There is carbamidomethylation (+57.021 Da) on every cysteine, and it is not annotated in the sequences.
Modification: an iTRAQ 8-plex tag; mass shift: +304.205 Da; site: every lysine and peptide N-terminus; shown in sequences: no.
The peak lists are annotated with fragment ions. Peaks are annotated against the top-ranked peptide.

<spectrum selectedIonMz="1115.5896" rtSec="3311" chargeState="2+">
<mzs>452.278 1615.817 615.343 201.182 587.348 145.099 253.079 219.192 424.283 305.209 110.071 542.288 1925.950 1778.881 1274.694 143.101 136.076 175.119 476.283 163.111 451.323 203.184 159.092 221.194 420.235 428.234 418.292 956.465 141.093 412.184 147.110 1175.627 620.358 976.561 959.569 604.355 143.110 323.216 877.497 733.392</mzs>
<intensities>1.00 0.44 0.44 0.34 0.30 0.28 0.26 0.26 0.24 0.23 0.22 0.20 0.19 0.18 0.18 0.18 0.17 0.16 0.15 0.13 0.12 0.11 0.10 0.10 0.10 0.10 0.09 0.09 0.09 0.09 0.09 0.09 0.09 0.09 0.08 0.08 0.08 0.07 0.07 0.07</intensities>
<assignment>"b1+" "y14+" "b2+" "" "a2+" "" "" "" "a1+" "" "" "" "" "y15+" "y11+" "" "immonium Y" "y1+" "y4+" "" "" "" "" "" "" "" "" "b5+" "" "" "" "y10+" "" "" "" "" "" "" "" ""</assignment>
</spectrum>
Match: FYPEDVSEIIQESTLR [probable, 90%]
Modifications: only the fixed ones
Chemical formula: C93[13C]7H156N23[15N]O33
Theoretical neutral mass: 2229.1472 Da
Precursor mass error: +7.8 ppm
Intensity explained: 47%
Bonds covered: 6 of 15
Order not fixed by the main ion series: P3-D5, S7-E12, S13-L15

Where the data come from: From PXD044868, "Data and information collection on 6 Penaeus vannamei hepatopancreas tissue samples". Taxon: Penaeus vannamei. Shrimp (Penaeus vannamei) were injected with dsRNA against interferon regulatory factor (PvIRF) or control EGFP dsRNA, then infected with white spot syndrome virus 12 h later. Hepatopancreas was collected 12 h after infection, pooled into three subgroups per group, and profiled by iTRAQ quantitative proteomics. Experimental condition: material: hepatopancreas; treatment: white spot syndrome virus infection; time: 12 h post infection. Proteins were proteolysed with trypsin. The instrument in this experiment was Q Exactive HF.